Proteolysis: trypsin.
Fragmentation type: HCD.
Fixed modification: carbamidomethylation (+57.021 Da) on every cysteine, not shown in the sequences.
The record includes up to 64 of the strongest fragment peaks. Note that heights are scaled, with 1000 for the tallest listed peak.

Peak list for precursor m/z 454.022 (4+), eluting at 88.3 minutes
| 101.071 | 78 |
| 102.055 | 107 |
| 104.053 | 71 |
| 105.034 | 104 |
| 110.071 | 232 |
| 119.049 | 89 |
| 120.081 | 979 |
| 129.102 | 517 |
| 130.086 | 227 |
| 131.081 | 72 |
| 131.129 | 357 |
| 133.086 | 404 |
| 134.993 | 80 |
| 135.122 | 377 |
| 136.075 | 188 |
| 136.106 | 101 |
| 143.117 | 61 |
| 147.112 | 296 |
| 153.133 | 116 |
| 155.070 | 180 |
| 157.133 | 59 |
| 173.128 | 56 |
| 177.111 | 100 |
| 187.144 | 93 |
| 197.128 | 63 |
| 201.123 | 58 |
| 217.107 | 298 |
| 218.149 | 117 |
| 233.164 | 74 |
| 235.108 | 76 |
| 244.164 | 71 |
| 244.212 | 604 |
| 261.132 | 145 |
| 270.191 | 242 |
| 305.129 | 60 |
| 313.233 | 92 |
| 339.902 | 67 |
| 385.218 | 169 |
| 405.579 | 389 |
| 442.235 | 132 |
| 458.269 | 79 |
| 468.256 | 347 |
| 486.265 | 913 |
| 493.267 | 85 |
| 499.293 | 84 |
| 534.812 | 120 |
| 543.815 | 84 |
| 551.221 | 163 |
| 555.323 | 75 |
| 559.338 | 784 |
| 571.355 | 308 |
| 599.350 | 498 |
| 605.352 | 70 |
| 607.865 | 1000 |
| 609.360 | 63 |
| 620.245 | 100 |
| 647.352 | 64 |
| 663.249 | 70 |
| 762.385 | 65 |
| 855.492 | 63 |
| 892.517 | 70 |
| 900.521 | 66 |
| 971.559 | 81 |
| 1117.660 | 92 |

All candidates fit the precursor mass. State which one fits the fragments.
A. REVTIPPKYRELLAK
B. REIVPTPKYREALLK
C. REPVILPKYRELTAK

Option: A; peptide: REVTIPPKYRELLAK.

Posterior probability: 0.99
Identified fragments: {"102.055": "imm(E)", "129.102": "y(1)-H2O", "130.086": "y(1)-NH3", "136.075": "imm(Y)", "147.112": "y(1)", "201.123": "y(2)-NH3", "218.149": "y(2)", "385.218": "b(3)", "405.579": "y(10)+++", "458.269": "a(4)", "468.256": "b(4)-H2O", "486.265": "b(4)", "559.338": "y(9)++", "571.355": "a(5)", "599.350": "b(5)", "607.865": "y(10)++", "892.517": "y(7)", "1117.660": "y(9)"}